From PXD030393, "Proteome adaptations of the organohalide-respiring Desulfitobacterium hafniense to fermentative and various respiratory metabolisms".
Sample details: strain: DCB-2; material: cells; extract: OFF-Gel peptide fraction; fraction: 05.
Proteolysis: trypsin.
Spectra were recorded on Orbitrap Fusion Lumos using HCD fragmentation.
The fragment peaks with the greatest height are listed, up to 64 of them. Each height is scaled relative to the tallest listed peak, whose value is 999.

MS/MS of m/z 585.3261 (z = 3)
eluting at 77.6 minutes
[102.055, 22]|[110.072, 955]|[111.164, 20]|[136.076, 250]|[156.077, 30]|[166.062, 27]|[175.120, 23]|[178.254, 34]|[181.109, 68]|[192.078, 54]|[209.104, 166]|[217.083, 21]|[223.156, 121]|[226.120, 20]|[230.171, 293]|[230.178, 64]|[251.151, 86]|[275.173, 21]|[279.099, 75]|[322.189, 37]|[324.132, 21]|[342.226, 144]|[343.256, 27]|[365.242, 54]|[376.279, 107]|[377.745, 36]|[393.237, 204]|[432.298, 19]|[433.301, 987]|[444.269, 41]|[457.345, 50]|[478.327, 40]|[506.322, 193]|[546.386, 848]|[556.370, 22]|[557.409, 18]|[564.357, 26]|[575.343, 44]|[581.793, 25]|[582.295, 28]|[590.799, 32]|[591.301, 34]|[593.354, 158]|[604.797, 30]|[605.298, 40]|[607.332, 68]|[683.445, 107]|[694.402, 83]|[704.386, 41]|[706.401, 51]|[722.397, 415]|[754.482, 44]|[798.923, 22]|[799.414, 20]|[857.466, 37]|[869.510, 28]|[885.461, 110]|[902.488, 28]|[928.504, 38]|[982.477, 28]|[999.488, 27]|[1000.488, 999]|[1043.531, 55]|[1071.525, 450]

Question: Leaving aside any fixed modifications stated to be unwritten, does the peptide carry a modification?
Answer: Yes. To be listed: a TMT 6/10/11-plex tag on the N-terminus and a TMT 6/10/11-plex tag on K11.

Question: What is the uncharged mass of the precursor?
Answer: Taking the proton mass 1.00728 off the m/z and then multiplying by 3 gives 1752.956 Da.

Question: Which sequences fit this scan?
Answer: (tmt)-YISEYDAHLGK(tmt) - confident, 99%

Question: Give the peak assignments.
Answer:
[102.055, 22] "immonium E"|[110.072, 955] "immonium H"|[111.164, 20] "?"|[136.076, 250] "immonium Y"|[156.077, 30] "?"|[166.062, 27] "?"|[175.120, 23] "?"|[178.254, 34] "?"|[181.109, 68] "int(AH-CO)"|[192.078, 54] "?"|[209.104, 166] "int(AH)"|[217.083, 21] "int(SE)"|[223.156, 121] "int(HL-CO)"|[226.120, 20] "?"|[230.171, 293] "cleaved tag"|[230.178, 64] "?"|[251.151, 86] "int(HL)"|[275.173, 21] "?"|[279.099, 75] "int(YD)"|[322.189, 37] "int(AHL)"|[324.132, 21] "int(DAH)"|[342.226, 144] "y(4)^2"|[343.256, 27] "?"|[365.242, 54] "a(1)"|[376.279, 107] "y(1)"|[377.745, 36] "y(5)^2"|[393.237, 204] "b(1)"|[432.298, 19] "?"|[433.301, 987] "y(2)"|[444.269, 41] "?"|[457.345, 50] "?"|[478.327, 40] "a(2)"|[506.322, 193] "b(2)"|[546.386, 848] "y(3)"|[556.370, 22] "?"|[557.409, 18] "?"|[564.357, 26] "?"|[575.343, 44] "b(3)-H2O"|[581.793, 25] "?"|[582.295, 28] "?"|[590.799, 32] "?"|[591.301, 34] "?"|[593.354, 158] "b(3)"|[604.797, 30] "b(8)^2"|[605.298, 40] "b(8)^2 M+1"|[607.332, 68] "?"|[683.445, 107] "y(4)"|[694.402, 83] "a(4)"|[704.386, 41] "b(4)-H2O"|[706.401, 51] "?"|[722.397, 415] "b(4)"|[754.482, 44] "y(5)"|[798.923, 22] "?"|[799.414, 20] "?"|[857.466, 37] "a(5)"|[869.510, 28] "y(6)"|[885.461, 110] "b(5)"|[902.488, 28] "?"|[928.504, 38] "?"|[982.477, 28] "b(6)-H2O"|[999.488, 27] "?"|[1000.488, 999] "b(6)"|[1043.531, 55] "a(7)"|[1071.525, 450] "b(7)"

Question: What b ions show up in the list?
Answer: b1, b2, b3, b4, b5, b6, b7 and b8.

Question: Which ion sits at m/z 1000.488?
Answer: The signal at m/z 1000.488 is annotated b(6): the first 6 residues (YISEYD), charge 1+.

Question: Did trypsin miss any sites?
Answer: No, none.